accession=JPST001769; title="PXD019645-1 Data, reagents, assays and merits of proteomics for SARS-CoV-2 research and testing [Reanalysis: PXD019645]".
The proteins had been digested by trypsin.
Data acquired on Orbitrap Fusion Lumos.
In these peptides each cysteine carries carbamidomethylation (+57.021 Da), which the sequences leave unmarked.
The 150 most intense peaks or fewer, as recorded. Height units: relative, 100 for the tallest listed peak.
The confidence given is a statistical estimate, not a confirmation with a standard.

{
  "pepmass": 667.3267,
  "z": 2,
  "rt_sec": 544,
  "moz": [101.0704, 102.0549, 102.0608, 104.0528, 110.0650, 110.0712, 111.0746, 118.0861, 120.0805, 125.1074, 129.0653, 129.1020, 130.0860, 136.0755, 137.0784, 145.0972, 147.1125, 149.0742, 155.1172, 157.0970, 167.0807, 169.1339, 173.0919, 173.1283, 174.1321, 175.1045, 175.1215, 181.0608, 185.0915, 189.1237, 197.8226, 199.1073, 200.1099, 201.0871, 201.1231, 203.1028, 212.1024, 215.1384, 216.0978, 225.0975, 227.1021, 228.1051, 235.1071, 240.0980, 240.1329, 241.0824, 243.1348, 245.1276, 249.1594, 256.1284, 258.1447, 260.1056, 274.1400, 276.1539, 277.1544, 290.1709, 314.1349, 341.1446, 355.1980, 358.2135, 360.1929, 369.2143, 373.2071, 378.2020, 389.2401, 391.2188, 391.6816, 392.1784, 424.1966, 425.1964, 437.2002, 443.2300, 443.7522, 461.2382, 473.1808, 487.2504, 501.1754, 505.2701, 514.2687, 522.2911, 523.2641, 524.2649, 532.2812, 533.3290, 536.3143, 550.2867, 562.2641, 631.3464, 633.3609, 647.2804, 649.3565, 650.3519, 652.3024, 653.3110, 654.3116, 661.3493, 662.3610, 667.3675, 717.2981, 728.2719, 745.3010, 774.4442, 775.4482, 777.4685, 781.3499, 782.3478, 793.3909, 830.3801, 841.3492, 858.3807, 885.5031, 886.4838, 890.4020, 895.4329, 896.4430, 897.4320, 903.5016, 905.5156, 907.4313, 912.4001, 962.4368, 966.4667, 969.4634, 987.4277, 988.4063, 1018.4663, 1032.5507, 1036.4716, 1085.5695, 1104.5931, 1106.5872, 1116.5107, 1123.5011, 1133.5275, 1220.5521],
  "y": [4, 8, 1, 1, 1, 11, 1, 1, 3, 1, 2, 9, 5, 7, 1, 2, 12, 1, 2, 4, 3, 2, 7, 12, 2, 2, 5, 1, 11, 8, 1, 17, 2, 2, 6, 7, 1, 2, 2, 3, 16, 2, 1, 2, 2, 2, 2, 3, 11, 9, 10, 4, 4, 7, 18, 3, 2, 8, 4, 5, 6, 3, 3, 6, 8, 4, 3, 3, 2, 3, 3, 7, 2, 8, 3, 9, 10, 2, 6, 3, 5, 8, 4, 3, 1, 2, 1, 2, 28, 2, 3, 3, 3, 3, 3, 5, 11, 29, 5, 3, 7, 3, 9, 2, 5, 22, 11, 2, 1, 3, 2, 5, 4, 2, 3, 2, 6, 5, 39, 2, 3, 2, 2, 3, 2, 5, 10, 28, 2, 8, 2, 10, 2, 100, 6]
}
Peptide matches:
  LSPENCPFLEK 0.99
Modified residues: only the fixed ones
Formula: C59H92N14O19S
Mass error: +0.3 ppm
Bond coverage: 9 of 10
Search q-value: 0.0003
Precursor neutral mass: 1332.639 Da
Ion assignments:
102.0549 imm E
120.0805 imm F
129.1020 y1-H2O
130.0860 y1-NH3
147.1125 y1
173.1283 a2
174.1321 a2 iso1
201.1231 b2
258.1447 y2-H2O
276.1539 y2
314.1349 int. SPE
341.1446 int. PEN
358.2135 int. PFL
389.2401 y3
487.2504 int. PFLE
501.1754 int. PENC
633.3609 y5
745.3010 int. PENCPF
793.3909 y6
890.4020 y7-NH3
907.4313 y7
1018.4663 y8-H2O
1036.4716 y8
1116.5107 y9-NH3
1133.5275 y9
1220.5521 y10